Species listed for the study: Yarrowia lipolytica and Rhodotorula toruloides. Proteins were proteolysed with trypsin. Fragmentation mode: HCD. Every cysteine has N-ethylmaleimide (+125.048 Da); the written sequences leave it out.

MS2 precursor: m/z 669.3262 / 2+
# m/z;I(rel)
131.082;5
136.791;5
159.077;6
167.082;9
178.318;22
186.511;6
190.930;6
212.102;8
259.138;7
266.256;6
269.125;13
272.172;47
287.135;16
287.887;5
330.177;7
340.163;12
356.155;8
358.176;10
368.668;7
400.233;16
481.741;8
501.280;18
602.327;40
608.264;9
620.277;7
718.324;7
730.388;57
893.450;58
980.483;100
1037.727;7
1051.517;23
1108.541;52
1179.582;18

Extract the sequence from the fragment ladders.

Precursor record: m/z 669.3262 | charge 2+ | neutral mass 1336.638 Da.

With water plus a proton (19.018) as the starting point, the y ladder from the C-terminus reads:
y2 272.172: +253.154 = tentatively P + R, order unknown
y3 400.233: +128.061 = Q
y4 501.280: +101.047 = T
y5 602.327: +101.047 = T
y6 730.388: +128.061 = Q
y7 893.450: +163.062 = Y
y8 980.483: +87.033 = S
y9 1051.517: +71.034 = A
y10 1108.541: +57.024 = G
y11 1179.582: +71.041 = A
Subtract the last y ion from the whole peptide (MH+): 158.06 = tentatively A + S, or G + T, order unknown

Beginning at a proton (1.007), read the b ions from the N-terminus:
b2 159.077: +158.070 = tentatively A + S, or G + T, order unknown
b? 287.135: +128.058 = tentatively Q, or A + G, order unknown
b? 358.176: +71.041 = A
b? 608.264: +250.088 = tentatively S + Y, order unknown

So far the sequence reads [158.070]AGASYQTTQ[253.154], with masses in place of the unread parts.

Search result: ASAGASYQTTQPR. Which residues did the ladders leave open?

Gap 158.070 -> AS (158.069)
Gap 253.154 -> PR (253.154)
Whole peptide: calculated 1336.637 Da, measured 1336.638.

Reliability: 0.99
Annotation: y8 980.483, y7 893.450, y6 730.388, y10 1108.541, y2 272.172, y5 602.327, y9 1051.517, y4 501.280, y11 1179.582, b4 287.135, y3 400.233, b4-H2O 269.125, b5-H2O 340.163, b5 358.176, b7 608.264, b3-H2O 212.102, y8-H2O++ 481.741, b8-H2O 718.324, a5 330.177, b2 159.077, a2 131.082